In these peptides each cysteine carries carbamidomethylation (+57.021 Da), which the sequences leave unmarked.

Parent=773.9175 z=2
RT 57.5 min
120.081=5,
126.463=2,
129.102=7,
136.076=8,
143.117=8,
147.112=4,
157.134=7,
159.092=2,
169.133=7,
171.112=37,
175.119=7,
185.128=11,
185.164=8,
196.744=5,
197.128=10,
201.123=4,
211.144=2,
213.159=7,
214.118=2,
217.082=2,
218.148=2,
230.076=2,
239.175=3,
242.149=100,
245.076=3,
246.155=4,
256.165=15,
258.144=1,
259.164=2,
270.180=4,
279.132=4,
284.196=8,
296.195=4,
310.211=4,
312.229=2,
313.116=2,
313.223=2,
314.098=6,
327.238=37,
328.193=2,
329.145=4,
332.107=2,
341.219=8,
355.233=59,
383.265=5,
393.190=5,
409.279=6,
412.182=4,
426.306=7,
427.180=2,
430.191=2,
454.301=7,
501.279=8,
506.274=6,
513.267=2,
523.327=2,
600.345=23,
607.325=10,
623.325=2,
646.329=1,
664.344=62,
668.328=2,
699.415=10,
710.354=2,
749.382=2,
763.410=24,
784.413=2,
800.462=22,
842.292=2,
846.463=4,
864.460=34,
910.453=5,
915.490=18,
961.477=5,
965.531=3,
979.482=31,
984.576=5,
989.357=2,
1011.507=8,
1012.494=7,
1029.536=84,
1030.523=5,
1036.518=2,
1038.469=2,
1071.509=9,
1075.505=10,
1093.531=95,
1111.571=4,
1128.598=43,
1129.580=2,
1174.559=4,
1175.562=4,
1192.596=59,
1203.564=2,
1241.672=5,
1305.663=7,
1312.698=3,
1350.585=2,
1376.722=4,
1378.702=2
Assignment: VAALVNDTVGTLM[Oxidation]AR - secure
Modifications: oxidation on M13
Calculated mass: 1545.8185 Da
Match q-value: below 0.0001
Protein: glucokinase (SMACR_01265, A0A8S8ZXR2)
Organism: Sordaria macrospora
Observed mass: 1545.820 Da
Identified fragments:
b3+ 242.149
y10+ 1093.531
y10-CH4SO+ 1029.536
y6+ 664.344
b4+ 355.233
y11+ 1192.596
y11-CH4SO+ 1128.598
a4+ 327.238
b2+ 171.112
y8+ 864.460
y9+ 979.482
y7+ 763.410
y6-CH4SO+ 600.345
y8-CH4SO+ 800.462
y9-CH4SO+ 915.490
int(AAL) 256.165
int(AL) 185.128
y7-CH4SO+ 699.415
y5+ 607.325
y10-H2O+ 1075.505
int(ALV) 284.196
int(LV-CO) 185.164
a2+ 143.117
int(AL-CO) 157.134
a5+ 426.306
int(LV) 213.159
b5+ 454.301
y1+ 175.119
y4+ 506.274
y9-H2O+ 961.477
y3+ 393.190
int(TV) 201.123
y2+ 246.155
y11-NH3+ 1175.562
y13+ 1376.722
int(VND) 329.145
int(ND) 230.076
int(VNDT) 430.191
int(VN) 214.118
b8+ 784.413
int(DT) 217.082
int(TVG) 258.144
y6-H2O+ 646.329

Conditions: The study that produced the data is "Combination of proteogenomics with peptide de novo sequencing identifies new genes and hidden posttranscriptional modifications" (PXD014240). The sample under study is from Sordaria macrospora. The sample: strain: R19027 (wild type); genotype: wild type; genome: PRJNA391581; material: mycelium; time: 7 days; medium: BMM liquid medium; method: trypsin digestion, pH 8. The protease here was trypsin.